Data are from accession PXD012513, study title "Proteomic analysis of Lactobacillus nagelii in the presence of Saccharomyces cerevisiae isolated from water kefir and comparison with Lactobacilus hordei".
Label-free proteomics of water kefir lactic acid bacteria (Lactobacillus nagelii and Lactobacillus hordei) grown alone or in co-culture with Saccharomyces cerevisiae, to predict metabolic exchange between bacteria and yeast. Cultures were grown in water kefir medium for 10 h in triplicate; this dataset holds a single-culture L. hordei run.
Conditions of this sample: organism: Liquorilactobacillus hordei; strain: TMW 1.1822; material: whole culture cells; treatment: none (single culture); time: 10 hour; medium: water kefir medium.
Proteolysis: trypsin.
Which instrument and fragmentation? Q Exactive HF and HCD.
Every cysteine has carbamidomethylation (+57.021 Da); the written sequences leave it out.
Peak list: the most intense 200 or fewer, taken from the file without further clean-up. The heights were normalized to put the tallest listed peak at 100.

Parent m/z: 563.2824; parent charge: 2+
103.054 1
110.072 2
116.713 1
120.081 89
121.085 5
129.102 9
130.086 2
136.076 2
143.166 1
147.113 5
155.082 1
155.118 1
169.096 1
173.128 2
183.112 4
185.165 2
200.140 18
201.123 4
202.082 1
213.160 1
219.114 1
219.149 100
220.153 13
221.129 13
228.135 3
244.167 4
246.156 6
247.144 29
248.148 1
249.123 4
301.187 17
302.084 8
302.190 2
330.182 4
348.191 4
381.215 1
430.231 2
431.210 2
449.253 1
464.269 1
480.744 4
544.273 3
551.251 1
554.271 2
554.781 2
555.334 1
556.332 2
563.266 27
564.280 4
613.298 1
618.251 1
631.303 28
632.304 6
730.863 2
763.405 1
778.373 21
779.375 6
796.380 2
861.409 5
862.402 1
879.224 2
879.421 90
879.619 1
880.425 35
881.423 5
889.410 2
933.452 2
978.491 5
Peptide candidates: {"FVTFSNEGPK": 0.99}
Chemical formula: C52H76N12O16
Calculated mass: 1124.5502 Da
Explained intensity: 84%
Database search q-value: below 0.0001
From protein: HAD family hydrolase (BSQ49_03215, A0A3Q8C8Y8)
Residues: 171-180
Species: Liquorilactobacillus hordei
Order not shown by the fragments: none
Annotation:
* 120.081 = imm(F)
* 121.085 = imm(F) iso1
* 129.102 = y1-H2O
* 130.086 = y1-NH3
* 147.113 = y1
* 155.082 = int GP
* 173.128 = int VT-CO
* 183.112 = int VT-H2O
* 201.123 = int VT
* 202.082 = int SN
* 219.149 = a2
* 220.153 = a2 iso1
* 221.129 = int TF-CO
* 244.167 = y2
* 247.144 = b2
* 248.148 = b2 iso1
* 249.123 = int TF
* 301.187 = y3
* 302.190 = y3 iso1
* 330.182 = b3-H2O
* 348.191 = b3
* 430.231 = y4
* 431.210 = y8-H2O²⁺
* 480.744 = y9-H2O²⁺
* 544.273 = y5
* 554.271 = precursor-H2O²⁺
* 613.298 = y6-H2O
* 631.303 = y6
* 632.304 = y6 iso1
* 778.373 = y7
* 779.375 = y7 iso1
* 861.409 = y8-H2O
* 862.402 = y8-NH3
* 879.421 = y8
* 880.425 = y8 iso1
* 881.423 = y8 iso2
* 978.491 = y9